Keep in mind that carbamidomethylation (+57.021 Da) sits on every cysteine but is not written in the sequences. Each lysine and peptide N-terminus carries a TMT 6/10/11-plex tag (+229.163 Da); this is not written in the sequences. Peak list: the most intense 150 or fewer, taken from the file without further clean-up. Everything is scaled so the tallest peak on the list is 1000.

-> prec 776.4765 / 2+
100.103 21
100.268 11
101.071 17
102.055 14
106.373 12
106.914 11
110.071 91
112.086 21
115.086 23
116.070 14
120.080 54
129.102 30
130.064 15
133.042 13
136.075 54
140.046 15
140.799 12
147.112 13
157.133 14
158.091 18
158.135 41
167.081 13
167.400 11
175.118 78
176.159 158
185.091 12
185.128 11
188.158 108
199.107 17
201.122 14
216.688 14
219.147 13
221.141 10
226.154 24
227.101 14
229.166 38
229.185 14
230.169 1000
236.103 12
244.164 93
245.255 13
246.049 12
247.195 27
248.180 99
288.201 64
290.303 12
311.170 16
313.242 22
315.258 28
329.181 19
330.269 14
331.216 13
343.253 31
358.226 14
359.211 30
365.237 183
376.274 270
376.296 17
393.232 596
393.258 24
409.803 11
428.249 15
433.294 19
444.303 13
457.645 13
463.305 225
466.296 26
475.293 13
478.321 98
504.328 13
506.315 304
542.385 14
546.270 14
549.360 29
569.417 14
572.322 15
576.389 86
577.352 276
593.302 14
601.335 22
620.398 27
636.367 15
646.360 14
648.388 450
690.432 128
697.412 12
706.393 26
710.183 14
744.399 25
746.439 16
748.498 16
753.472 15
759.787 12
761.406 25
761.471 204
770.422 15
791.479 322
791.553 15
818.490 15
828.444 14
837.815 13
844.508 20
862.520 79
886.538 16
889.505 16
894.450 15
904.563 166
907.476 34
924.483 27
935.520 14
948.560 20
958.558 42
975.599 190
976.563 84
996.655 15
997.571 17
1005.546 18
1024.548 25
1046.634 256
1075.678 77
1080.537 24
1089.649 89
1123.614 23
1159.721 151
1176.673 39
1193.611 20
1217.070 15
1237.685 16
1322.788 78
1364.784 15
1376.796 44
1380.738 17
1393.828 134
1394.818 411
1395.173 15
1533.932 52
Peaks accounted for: 376.274 is y1 +K, 463.305 is y2 +S, 576.389 is y3 +L, 690.432 is y4 +N, 791.479 is y5 +T, 904.563 is y6 +I, 975.599 is y7 +A, 1046.634 is y8 +A, 1159.721 is y9 +I, 393.232 is b1 +Y, 506.315 is b2 +I, 577.352 is b3 +A, 648.388 is b4 +A, 761.471 is b5 +I, 862.520 is b6 +T, 976.563 is b7 +N, 1089.649 is b8 +L, 1176.673 is b9 +S, 844.508 is b6-H2O, 958.558 is b7-H2O, 365.237 is a1, 478.321 is a2, 549.360 is a3, 620.398 is a4, 157.133 is int IA-CO, 185.128 is int IA, 201.122 is int LS, 311.170 is int ITN-H2O, 329.181 is int ITN, 136.075 is imm. Y, 230.169 is tag ion
Ranking:
  YIAAITNLSK 99%
Mods: only the fixed ones
Calculated mass: 1550.9438 Da
Error: -3.4 ppm
Intensity explained: 63%
Backbone bonds with an ion: 9 of 9
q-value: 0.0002
From protein: Uncharacterized protein (NEMVEDRAFT_v1g91061, A7RRW9)
Location: 118-127
Protein's organism: Nematostella vectensis
Observed mass: 1550.938 Da

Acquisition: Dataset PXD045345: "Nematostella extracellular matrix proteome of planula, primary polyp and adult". Species sampled: Nematostella vectensis. The sample: material: decellularized mesoglea (extracellular matrix). The proteins underwent trypsin digestion. Instrument used: Q Exactive.